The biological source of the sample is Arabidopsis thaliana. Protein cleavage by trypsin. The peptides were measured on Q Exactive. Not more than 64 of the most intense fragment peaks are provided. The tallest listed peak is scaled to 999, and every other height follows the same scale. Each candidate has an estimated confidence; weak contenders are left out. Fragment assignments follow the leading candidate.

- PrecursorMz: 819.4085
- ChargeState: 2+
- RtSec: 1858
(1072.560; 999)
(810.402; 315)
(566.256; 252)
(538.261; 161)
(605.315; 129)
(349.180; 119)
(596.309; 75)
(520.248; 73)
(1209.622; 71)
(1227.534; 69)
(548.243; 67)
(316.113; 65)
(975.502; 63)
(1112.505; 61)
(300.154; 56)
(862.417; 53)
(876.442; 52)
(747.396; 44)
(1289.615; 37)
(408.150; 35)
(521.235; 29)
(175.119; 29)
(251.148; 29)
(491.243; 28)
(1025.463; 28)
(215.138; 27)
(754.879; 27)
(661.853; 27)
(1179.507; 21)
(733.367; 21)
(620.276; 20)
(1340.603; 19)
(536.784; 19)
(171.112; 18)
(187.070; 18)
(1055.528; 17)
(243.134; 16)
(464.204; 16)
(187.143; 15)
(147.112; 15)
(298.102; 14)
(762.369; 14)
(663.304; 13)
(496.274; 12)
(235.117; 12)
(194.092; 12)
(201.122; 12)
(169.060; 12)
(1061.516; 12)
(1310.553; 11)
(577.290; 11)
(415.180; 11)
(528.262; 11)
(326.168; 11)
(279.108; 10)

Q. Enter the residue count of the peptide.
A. Its length is 15 residues.

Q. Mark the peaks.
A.
- 175.119: y1+
- 349.180: y3+
- 464.204: y4+
- 577.290: y5+
- 747.396: y7+
- 876.442: y8+
- 975.502: y9+
- 1072.560: y10+
- 536.784: y10++
- 1209.622: y11+
- 605.315: y11++
- 661.853: y12++
- 754.879: y14++
- 187.070: b2+
- 316.113: b3+
- 566.256: b5+
- 663.304: b6+
- 762.369: b7+
- 1061.516: b10+
- 1289.615: b12+
- 1055.528: y10-NH3+
- 528.262: y10-NH3++
- 596.309: y11-H2O++
- 169.060: b2-H2O+
- 298.102: b3-H2O+
- 548.243: b5-H2O+
- 538.261: a5+
- 810.402: precursor-H2O++
- 215.138: int. EL-CO
- 235.117: int. HP
- 243.134: int. EL
- 251.148: int. LH
- 326.168: int. PVE
- 496.274: int. PVEAV

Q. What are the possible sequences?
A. EGELHPVEAVIDSSR
ID confidence: 99%
Probably mixed in: LGELDSYEIEGGETK/2 at m/z 820.39, with y1+ 147.112, b2+ 171.112, b3+ 300.154, y5+ 491.243, y7+ 733.367, y10+ 1112.505, y11+ 1227.534